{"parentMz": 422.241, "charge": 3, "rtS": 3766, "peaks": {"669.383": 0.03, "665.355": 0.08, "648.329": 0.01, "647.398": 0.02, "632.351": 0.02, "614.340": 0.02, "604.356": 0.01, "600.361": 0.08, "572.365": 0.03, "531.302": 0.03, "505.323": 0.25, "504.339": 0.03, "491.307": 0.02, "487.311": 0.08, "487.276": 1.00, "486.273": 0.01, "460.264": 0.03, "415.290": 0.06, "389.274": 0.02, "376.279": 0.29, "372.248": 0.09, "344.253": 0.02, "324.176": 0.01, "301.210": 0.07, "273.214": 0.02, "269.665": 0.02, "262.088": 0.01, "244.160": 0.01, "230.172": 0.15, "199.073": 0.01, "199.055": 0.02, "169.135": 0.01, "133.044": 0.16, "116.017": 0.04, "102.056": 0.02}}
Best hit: [TMT6plex]-AADIC[Carbamidomethyl]EK[TMT6plex] 0.99
Modified residues: a TMT 6/10/11-plex tag on the N-terminus, carbamidomethylation on C5 and a TMT 6/10/11-plex tag on K7 | Molecular formula: C48[13C]8H95N11[15N]2O17S | Monoisotopic mass: 1263.6899 Da | Matched intensity: 85% | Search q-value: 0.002 | Protein match: Extracellular ligand-binding receptor (Dhaf_4926, B8G0I4) | Species: Desulfitobacterium hafniense | Order not fixed by the main ion series: none
Peak identities:
imm(E) 102.056
imm(C(cam)) 133.044
tag ion 230.172
y2-H2O^2 244.160
a1 273.214
b1 301.210
y3-H2O^2 324.176
a2 344.253
b2 372.248
y1 376.279
b3 487.276
y2-H2O 487.311
y2 505.323
a4 572.365
b4 600.361
y3-NH3 648.329
y3 665.355

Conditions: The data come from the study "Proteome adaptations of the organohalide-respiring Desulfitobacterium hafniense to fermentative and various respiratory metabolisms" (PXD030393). The specimen is from Desulfitobacterium hafniense DCB-2. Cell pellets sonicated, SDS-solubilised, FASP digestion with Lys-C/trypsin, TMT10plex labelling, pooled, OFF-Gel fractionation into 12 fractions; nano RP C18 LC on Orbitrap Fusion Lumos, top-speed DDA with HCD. The sample: strain: DCB-2; material: cells; extract: OFF-Gel peptide fraction; fraction: 02. The protease here was trypsin. Instrument used: Orbitrap Fusion Lumos. Fragmentation used: HCD.